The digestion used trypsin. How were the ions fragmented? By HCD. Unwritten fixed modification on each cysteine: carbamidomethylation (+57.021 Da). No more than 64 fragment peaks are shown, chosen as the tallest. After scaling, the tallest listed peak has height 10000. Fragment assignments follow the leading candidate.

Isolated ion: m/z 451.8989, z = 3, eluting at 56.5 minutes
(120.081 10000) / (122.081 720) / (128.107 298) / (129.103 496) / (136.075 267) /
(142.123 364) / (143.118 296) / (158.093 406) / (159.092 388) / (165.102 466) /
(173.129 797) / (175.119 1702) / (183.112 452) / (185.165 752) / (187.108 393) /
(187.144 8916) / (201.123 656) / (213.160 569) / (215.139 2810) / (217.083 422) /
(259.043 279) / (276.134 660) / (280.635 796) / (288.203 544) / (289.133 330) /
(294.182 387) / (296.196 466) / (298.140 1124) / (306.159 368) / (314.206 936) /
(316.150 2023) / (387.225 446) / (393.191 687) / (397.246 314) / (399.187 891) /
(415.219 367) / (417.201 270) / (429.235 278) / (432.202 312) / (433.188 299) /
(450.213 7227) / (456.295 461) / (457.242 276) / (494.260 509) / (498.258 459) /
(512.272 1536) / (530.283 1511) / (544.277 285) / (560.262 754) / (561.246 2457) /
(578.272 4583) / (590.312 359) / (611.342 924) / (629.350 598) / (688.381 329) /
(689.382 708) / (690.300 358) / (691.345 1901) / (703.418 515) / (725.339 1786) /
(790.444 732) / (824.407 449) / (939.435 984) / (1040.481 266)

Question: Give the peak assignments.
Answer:
imm. F	120.081
y_1-17	158.093
internal VT-28	173.129
y_1	175.119
internal VT-18	183.112
internal IV-28	185.165
a_2	187.144
internal VT	201.123
internal IV	213.160
b_2	215.139
internal TD	217.083
internal FQ	276.134
y_5-18^2	280.635
y_2-17	289.133
b_3-18	296.196
internal VTD-18	298.140
y_2	306.159
b_3	314.206
internal VTD	316.150
y_3	393.191
b_4-18	397.246
internal VTDV	415.219
internal IVTD	429.235
y_4-18	432.202
y_4-17	433.188
y_4	450.213
b_5-18	512.272
b_5	530.283
y_5-18	560.262
y_5-17	561.246
y_5	578.272
b_6-18	611.342
b_6	629.350
y_6	725.339
y_7	824.407
y_8	939.435
y_9	1040.481

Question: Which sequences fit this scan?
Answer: TIVTDVFQGSMR
Confidence in the match: 99%